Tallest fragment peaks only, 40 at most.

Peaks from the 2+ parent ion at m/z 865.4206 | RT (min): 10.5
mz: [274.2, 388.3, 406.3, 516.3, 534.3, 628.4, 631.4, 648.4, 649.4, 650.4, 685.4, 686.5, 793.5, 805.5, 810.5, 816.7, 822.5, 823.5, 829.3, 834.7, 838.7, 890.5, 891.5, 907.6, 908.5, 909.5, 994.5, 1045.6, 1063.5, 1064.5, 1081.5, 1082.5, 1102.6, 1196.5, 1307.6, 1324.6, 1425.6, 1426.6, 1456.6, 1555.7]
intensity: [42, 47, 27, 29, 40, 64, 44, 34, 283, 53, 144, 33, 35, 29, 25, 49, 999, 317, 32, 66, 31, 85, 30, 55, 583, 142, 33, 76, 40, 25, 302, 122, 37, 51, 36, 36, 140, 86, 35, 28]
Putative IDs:
1) (itraq8)-TQDSGDHGPQEVR [0.99]
Precursor mass error: -3.9 ppm | Share of listed intensity explained: 86% | Cleavages seen: 10 of 12 | Source protein: Ladinin 1 (Lad1, G3V779) | Observed mass: 1728.827 Da | Order not shown by the fragments: P9-E11
Peak labels:
y(2) 274.2
b(1) 406.3
b(2)-H2O 516.3
b(2) 534.3
y(5) 628.4
b(3)-H2O 631.4
b(3) 649.4
b(3) isotope 650.4
y(6) 685.4
y(6) isotope 686.5
b(5) 793.5
y(7)-NH3 805.5
y(7) 822.5
y(7) isotope 823.5
b(6)-H2O 890.5
b(6) 908.5
b(6) isotope 909.5
y(9) 994.5
b(7) 1045.6
y(10)-H2O 1063.5
y(10) 1081.5
y(10) isotope 1082.5
b(8) 1102.6
y(11) 1196.5
y(12)-NH3 1307.6
y(12) 1324.6
b(11) 1456.6
b(12) 1555.7

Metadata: Organism of origin: Rattus rattus. Sample details: material: INS-1E insulinoma cells; strain: INS-1E. Peptides were produced with trypsin as the protease. For these measurements the instrument was LTQ Orbitrap Velos and fragmentation was done by CID. Low-resolution MS/MS; allow 0.5 m/z on fragment masses.